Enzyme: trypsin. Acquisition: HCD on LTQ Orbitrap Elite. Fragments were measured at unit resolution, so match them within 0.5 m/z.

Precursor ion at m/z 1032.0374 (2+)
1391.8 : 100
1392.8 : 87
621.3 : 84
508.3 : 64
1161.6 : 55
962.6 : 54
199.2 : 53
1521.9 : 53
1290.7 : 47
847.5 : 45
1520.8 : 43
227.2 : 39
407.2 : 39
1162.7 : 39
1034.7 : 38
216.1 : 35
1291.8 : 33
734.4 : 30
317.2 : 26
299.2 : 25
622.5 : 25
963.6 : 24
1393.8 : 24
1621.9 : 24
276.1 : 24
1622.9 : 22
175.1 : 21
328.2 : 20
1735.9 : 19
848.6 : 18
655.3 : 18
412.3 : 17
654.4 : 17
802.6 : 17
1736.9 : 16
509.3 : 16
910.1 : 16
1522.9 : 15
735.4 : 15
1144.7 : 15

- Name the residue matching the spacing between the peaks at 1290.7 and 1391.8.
  Observed difference: 101.1. Matching residue: threonine (T). Residue mass: 101.0.

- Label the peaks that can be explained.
  175.1: y1
199.2: a2
227.2: b2
276.1: y2
328.2: b3
407.2: y3
508.3: y4
509.3: y4 13C
621.3: y5
622.5: y5 13C
654.4: b6-H2O
655.3: b6-NH3
734.4: y6
735.4: y6 13C
802.6: y14-H2O++
847.5: y7
848.6: y7 13C
910.1: y16-H2O++
962.6: y8
963.6: y8 13C
1144.7: y10-NH3
1161.6: y10
1162.7: y10 13C
1290.7: y11
1291.8: y11 13C
1391.8: y12
1392.8: y12 13C
1520.8: y13
1621.9: y14
1622.9: y14 13C
1735.9: y15
1736.9: y15 13C

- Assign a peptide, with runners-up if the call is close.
  ILTNTETEQADLILTMTR
Reliability: confident

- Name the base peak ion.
  Assignment for m/z 1391.8: y12, i.e. the last 12 residues (TEQADLILTMTR), charge 1+.

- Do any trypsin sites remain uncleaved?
  Zero.